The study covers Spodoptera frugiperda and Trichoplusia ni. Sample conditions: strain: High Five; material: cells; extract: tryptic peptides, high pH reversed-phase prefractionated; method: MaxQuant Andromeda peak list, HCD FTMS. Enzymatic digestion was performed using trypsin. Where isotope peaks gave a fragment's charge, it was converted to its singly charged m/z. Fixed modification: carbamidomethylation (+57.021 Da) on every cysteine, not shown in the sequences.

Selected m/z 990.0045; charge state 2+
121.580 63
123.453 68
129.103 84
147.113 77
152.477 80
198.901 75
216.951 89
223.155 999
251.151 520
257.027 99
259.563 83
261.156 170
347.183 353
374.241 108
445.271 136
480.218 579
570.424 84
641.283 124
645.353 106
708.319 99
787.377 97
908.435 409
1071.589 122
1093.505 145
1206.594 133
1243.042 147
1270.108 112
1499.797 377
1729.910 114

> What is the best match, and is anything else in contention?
{"HINDPMSIANLQEAALNK": 0.99}

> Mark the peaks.
y1-H2O 129.103 | y1 147.113 | a2 223.155 | b2 251.151 | y2 261.156 | b3-H2O 347.183 | y3 374.241 | y4 445.271 | b4 480.218 | y6 645.353 | b6 708.319 | b8 908.435 | y10 1071.589 | b10 1093.505 | b11 1206.594 | y14 1499.797

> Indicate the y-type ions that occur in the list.
y1, y2, y3, y4, y6, y10 and y14.

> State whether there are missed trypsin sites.
Count: 0.

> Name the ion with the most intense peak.
m/z 223.155, ion a2, the first 2 residues (HI), charge 1+, minus CO.

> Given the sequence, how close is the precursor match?
Using the theoretical m/z of 990.0044, one obtains an error of +0.1 ppm.